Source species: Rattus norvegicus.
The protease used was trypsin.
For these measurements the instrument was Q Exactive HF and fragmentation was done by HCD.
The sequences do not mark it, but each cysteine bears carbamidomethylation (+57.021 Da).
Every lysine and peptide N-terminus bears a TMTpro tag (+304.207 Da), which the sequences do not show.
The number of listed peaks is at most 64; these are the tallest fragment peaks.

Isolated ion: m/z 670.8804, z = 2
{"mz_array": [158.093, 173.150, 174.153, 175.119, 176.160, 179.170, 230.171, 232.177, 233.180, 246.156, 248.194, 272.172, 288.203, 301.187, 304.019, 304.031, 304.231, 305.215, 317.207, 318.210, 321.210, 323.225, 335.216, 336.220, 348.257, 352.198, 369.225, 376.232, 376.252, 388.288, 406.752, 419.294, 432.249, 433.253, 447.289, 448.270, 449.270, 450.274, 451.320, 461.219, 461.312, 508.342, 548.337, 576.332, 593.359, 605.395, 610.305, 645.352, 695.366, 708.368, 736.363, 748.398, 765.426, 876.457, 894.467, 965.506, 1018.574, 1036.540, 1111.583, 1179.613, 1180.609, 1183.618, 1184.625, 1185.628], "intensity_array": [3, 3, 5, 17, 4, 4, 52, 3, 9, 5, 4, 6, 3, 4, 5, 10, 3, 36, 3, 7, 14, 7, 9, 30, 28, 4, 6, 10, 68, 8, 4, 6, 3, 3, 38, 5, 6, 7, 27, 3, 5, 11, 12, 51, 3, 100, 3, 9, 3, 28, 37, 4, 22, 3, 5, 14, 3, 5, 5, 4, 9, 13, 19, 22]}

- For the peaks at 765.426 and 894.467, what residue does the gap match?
  The interval measures 129.041 and matches glutamate (E), residue mass 129.043.

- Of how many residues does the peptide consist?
  The peptide is 7 residues long.

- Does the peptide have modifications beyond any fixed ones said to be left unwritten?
  The answer is no.

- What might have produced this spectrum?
  AAECPGK
Reliability: 99%
Other possibilities: nothing close

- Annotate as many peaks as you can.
  305.215 whole tag
348.257 a(1)
376.252 b(1)
419.294 a(2)
447.289 b(2)
451.320 y(1)
508.342 y(2)
548.337 a(3)
576.332 b(3)
605.395 y(3)
708.368 a(4)
736.363 b(4)
748.398 y(4)-NH3
765.426 y(4)
876.457 y(5)-H2O
894.467 y(5)
965.506 y(6)

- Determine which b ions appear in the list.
  b1, b2, b3 and b4.

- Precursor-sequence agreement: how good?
  The error is +3.5 ppm, given a calculated m/z of 670.8780.